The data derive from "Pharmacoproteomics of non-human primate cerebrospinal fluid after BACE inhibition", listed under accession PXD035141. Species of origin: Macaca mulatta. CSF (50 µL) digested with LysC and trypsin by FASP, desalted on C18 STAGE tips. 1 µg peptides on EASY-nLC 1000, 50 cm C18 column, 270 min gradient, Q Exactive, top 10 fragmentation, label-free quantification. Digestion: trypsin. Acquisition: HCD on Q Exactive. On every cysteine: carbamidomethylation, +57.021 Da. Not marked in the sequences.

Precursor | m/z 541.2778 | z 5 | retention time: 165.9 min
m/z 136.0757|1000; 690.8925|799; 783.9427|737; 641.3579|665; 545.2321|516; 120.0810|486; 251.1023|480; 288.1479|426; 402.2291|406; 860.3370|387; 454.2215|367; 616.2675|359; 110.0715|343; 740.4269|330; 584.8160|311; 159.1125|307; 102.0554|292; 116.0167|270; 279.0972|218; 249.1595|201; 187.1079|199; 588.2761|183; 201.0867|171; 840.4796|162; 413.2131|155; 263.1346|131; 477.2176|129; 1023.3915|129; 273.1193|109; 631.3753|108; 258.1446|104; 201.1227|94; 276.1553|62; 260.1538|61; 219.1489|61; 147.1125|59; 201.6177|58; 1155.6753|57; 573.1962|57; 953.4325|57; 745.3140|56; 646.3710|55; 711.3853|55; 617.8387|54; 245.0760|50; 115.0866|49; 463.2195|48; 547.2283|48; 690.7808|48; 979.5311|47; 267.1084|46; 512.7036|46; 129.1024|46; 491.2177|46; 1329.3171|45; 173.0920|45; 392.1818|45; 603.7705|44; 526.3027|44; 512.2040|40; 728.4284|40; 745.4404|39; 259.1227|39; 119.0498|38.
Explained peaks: 102.0554: E immonium, 110.0715: H immonium, 129.1024: y1-H2O, 136.0757: Y immonium, 147.1125: y1, 159.1125: int SV-CO, 173.0920: int AE-CO, 187.1079: int SV, 201.0867: int AE, 201.1227: int LS, 245.0760: int ED, 251.1023: int DY-CO, 258.1446: y2-H2O, 260.1538: a2, 267.1084: int HE, 273.1193: b4++, 276.1553: y2, 279.0972: int DY, 288.1479: b2, 392.1818: int DYL, 413.2131: y3, 512.2040: b8++, 512.7036: b8++ isotope, 526.3027: y4, 545.2321: b4, 573.1962: int PCAED, 584.8160: y9++, 588.2761: a5, 616.2675: b5, 641.3579: y10++, 690.8925: y11++, 740.4269: y12++, 745.3140: b6, 783.9427: y13++, 840.4796: y14++, 860.3370: b7, 979.5311: y16++
Plausible peptides:
1) RMPCAEDYLSVVLNRLCVLHEK (99%)
Elemental formula: C116H192N34O34S3 | Precursor error: +0.9 ppm | Share of listed intensity explained: 74% | Bonds covered: 15 of 21 | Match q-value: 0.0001